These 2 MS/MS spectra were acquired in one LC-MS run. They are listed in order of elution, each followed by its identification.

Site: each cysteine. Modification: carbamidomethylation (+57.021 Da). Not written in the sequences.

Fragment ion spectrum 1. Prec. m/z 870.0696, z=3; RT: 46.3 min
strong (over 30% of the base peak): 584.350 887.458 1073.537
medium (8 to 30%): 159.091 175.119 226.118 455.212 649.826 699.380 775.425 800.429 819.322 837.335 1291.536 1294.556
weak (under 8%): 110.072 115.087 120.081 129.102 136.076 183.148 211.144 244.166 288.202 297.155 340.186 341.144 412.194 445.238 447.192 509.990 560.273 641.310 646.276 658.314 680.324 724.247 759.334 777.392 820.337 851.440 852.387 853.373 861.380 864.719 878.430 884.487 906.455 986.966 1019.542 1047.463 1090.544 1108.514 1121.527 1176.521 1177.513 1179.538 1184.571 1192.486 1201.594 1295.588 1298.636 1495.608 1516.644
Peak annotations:
ion	m/z
y1 +R	175.119
y2 +I	288.202
y5 +PAQ	584.350
y6 +D	699.380
y7 +T	800.429
y8 +S	887.458
y9 +W	1073.537
y10 +Q	1201.594
y11 +P	1298.636
y11++	649.826
b14++	861.380
y10-NH3	1184.571
y11-NH3++	641.310
b10-H2O	1177.513
b13-H2O++	759.334
internal LP-CO	183.148
internal LP	211.144
internal PQ	226.118
internal PAQ	297.155
internal PIE	340.186
internal DPQ	341.144
internal PIED	455.212
internal PIEDPQ	680.324
imm. H	110.072
imm. W	159.091
Top hit: PCCTHSLPIEDPQWSTDPAQIR (fairly confident, 90%)
Molecular formula: C111H170N32O37S2
Mass error: +0.9 ppm
Bonds covered: 9 of 21
Protein match: Protein TESPA1 (TESPA1, A2RU30)
Organism: Homo sapiens

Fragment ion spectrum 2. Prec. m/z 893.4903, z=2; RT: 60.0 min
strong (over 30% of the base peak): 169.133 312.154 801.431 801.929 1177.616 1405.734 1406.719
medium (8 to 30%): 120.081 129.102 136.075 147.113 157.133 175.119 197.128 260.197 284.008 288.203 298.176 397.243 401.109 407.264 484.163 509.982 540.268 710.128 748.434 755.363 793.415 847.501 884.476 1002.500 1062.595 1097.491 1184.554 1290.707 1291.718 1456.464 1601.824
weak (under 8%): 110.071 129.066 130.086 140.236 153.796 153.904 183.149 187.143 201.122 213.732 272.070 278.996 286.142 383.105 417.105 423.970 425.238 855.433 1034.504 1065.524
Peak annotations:
ion	m/z
y1 +K	147.113
y2 +L	260.197
y3 +F	407.264
y6 +NNL	748.434
y7 +V	847.501
y9 +SQ	1062.595
y10 +D	1177.616
y11 +L	1290.707
y12 +D	1405.734
y14++ +PV	801.431
y1-H2O	129.102
y1-NH3	130.086
b8-H2O	793.415
a2	157.133
prec-H2O++	884.476
internal PVD	312.154
internal IPVD	425.238
internal PVDLD	540.268
imm. F	120.081
y11 M+1	1291.718
Top hit: AIPVDLDSQVNNLFLK (confident, 99%)
Molecular formula: C81H132N20O25
Mass error: -0.7 ppm
Bonds covered: 10 of 15
Protein match: Inositol 1,4,5-trisphosphate-gated calcium channel ITPR1 (ITPR1, Q14643)
Organism: Homo sapiens

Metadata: Sample source (organism): Homo sapiens. Peptides were fragmented with HCD.